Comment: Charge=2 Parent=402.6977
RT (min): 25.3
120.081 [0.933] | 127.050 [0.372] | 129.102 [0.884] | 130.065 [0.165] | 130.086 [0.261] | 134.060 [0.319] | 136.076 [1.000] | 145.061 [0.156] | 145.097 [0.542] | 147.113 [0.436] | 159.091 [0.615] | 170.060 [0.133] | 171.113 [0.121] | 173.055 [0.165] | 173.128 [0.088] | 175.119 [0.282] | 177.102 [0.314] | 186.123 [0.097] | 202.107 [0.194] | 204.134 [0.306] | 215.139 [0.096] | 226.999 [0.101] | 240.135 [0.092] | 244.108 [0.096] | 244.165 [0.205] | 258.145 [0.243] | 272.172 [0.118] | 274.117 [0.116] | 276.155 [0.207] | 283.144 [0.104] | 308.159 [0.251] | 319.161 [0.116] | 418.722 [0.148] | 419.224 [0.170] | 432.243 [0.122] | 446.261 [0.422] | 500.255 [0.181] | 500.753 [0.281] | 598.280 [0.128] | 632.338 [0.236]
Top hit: GDWGIEK 95%
Modifications: none | Mass error: -0.6 ppm | Intensity explained: 36% | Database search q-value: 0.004 | Species: Homo sapiens | Residues the ladder does not order: G1-D2, G4-I5
Peak labels: 147.113: y1; 276.155: y2; 446.261: y4; 632.338: y5; 173.055: b2; 129.102: y1-18; 130.086: y1-17; 258.145: y2-18; 308.159: y5-17^2; 145.061: a2; 159.091: imm(W)

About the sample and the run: The sample comes from Homo sapiens. The enzyme used for digestion was trypsin. Spectra from Orbitrap Exploris 480, fragmentation method HCD.